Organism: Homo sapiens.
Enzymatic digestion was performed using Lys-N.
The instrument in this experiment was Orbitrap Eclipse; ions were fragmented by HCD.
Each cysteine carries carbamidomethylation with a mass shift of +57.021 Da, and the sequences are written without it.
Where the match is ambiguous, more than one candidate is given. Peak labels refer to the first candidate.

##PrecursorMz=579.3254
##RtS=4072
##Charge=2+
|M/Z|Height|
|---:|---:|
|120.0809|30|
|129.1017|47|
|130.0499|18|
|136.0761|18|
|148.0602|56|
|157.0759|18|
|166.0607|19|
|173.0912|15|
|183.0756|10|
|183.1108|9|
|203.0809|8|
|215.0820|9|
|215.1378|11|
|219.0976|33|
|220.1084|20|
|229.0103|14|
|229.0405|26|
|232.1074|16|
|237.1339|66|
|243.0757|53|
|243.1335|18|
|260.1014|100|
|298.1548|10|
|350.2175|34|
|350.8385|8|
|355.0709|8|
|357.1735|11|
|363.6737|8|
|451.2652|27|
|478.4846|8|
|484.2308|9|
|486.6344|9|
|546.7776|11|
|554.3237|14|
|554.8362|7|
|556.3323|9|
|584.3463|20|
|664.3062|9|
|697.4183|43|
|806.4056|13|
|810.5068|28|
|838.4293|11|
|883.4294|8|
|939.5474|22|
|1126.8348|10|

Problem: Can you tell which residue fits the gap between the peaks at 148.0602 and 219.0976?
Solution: With a residue mass of 71.0371, alanine (A) matches the gap of 71.0374.

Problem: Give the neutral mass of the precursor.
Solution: 1156.636 Da [(m/z − 1.00728) × 2].

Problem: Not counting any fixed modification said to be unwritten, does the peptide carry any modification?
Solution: Negative.

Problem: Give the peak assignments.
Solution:
* 148.0602 = y1 +E
* 219.0976 = y2 +A
* 584.3463 = b5
* 697.4183 = b6 +L
* 810.5068 = b7 +L
* 939.5474 = b8 +E
* 130.0499 = y1-18
* 357.1735 = internal ENL

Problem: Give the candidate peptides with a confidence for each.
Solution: KVENLLLEAE
Confidence: firm

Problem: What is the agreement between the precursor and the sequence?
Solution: m/z (calc) = 579.3243; error = +2.0 ppm.

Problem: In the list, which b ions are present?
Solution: b5, b6, b7 and b8.

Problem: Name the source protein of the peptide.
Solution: Rho-associated protein kinase 2 (ROCK2, O75116), residues 749 to 758.

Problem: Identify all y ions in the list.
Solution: y1 and y2.